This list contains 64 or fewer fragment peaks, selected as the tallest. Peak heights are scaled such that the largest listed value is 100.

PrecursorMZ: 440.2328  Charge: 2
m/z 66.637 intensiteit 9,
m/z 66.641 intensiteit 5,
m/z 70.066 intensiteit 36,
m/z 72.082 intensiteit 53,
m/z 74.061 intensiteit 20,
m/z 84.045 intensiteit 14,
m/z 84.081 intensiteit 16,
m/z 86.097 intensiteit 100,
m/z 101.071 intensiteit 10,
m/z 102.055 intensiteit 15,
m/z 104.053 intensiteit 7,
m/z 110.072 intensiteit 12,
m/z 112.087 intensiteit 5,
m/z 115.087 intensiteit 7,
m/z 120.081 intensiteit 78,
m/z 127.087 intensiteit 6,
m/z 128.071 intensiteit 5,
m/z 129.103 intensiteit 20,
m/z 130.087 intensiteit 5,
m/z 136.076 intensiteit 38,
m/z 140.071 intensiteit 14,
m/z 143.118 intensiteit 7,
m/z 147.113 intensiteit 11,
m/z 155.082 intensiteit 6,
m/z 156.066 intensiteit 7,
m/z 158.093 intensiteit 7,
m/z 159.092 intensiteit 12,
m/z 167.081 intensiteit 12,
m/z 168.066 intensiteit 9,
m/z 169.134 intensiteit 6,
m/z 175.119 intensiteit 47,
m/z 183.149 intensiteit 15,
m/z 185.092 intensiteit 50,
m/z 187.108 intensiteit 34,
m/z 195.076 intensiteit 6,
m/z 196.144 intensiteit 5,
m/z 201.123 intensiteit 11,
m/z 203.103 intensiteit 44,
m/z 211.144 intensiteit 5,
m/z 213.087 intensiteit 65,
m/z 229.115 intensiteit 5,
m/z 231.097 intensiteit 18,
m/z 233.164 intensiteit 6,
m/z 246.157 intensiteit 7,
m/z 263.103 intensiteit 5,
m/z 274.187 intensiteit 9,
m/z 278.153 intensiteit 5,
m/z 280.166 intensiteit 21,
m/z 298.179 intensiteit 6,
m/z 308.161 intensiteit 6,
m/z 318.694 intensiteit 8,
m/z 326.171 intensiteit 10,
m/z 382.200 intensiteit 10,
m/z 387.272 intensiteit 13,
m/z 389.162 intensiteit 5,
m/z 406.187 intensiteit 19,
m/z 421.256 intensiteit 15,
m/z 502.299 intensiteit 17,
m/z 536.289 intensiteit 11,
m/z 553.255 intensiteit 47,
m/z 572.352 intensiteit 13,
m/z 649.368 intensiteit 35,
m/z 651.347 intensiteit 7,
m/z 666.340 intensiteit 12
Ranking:
  TELDFVR - weak, 55%
  ETFDLVR - weak, 45%
Precursor neutral mass: 878.451 Da
Fragment assignments, assuming the first: {"Imm-V": 72.082, "a1": 74.061, "Imm-E-18": 84.045, "Imm-L/I": 86.097, "Imm-E": 102.055, "Imm-R-17": 112.087, "Imm-F": 120.081, "y1-17": 158.093, "y1": 175.119, "a2": 203.103, "b2-18": 213.087, "b2": 231.097, "int(DF)": 263.103, "y2": 274.187, "b3-18": 326.171, "y3": 421.256, "y5": 649.368}

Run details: The sample comes from Myxococcus xanthus DK 1622. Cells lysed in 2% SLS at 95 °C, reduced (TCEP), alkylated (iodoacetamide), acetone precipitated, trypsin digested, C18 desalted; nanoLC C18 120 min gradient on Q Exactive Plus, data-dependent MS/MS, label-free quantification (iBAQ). Experimental condition: strain: DK1622 derivative. Cleavage enzyme: trypsin.